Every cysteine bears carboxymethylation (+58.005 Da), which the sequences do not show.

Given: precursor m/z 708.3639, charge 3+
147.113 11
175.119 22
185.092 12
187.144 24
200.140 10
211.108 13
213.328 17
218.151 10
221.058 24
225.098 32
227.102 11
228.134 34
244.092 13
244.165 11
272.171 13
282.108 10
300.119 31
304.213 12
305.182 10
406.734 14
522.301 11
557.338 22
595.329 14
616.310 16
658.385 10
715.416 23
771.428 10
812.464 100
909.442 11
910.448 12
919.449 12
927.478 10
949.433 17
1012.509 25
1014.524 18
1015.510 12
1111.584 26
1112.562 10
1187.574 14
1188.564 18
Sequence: FPDQKPEVAPSDPGTTALPR [99%]
Mods: none
Molecular formula: C94H147N25O31
Theoretical neutral mass: 2122.0695 Da
Mass error: +0.2 ppm
Bonds covered: 10 of 19
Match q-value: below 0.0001
Protein match: Rabphilin-3A (RPH3A, U3D5V8)
Protein positions: 310-329
Species: Callithrix jacchus
Residues whose order the peaks leave open: F1-K5, P6-A9, T16-L18
Peak assignments: 812.46: y8; 300.12: int. PSD; 1111.58: y11; 1012.51: b9; 715.42: y7; 557.34: y5; 175.12: y1; 1014.52: y10; 616.31: b5; 406.73: y8²⁺; 244.09: int. DQ; 272.17: y2; 185.09: int. PS; 910.45: y9-NH3; 227.10: int. PE; 658.39: y6; 927.48: y9; 282.11: int. PSD-H2O

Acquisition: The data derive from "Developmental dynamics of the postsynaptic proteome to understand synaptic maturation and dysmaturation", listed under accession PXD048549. Species in the dataset: Callithrix jacchus and Mus musculus. Conditions of this sample: health: normal; time: adult; extract: postsynaptic density fraction. Protease for the digest: trypsin. Fragmentation: HCD; instrument: Q Exactive HF-X.